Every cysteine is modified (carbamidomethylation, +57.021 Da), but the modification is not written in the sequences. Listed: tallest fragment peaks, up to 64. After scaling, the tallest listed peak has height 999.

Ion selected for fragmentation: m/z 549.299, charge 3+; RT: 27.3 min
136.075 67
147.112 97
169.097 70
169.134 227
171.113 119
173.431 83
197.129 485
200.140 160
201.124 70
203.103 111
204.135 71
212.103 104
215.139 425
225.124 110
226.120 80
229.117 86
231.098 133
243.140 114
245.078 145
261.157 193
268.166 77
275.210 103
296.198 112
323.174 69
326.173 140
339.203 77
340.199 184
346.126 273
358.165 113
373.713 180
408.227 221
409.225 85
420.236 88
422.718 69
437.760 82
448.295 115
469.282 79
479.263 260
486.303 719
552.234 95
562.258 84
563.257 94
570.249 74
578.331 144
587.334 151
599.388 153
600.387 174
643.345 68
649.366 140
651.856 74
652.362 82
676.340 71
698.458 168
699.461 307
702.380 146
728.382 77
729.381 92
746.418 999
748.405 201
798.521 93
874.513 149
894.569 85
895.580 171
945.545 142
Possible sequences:
- ELTEDLAKPAVAFGGK (confidence 0.50)
- ELTEDIAKPAVAFGGK (confidence 0.50)
Mass alone cannot separate the I and L versions.
Precursor neutral mass: 1644.875 Da
Peak annotations, assuming the first: 147.112 -> y1+; 204.135 -> y2+; 215.139 -> a2+; 225.124 -> b2-H2O+; 261.157 -> y3+; 268.166 -> internal-PAV; 326.173 -> b3-H2O+; 339.203 -> internal-PAVA; 346.126 -> internal-TED; 373.713 -> y8++; 408.227 -> y4+; 437.760 -> y9++; 479.263 -> y5+; 578.331 -> y6+; 587.334 -> y12++; 643.345 -> y13-NH3++; 649.366 -> y7+; 651.856 -> y13++; 652.362 -> y13++ isotope; 702.380 -> y14++; 746.418 -> y8+; 874.513 -> y9+; 945.545 -> y10+

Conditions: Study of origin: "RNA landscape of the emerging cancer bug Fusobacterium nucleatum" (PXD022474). The sample material stems from Fusobacterium nucleatum subsp. nucleatum ATCC 23726. The sample: strain: ATCC 23726. The digest was prepared with trypsin. The measurements used Orbitrap Fusion as the mass spectrometer and HCD for fragmentation.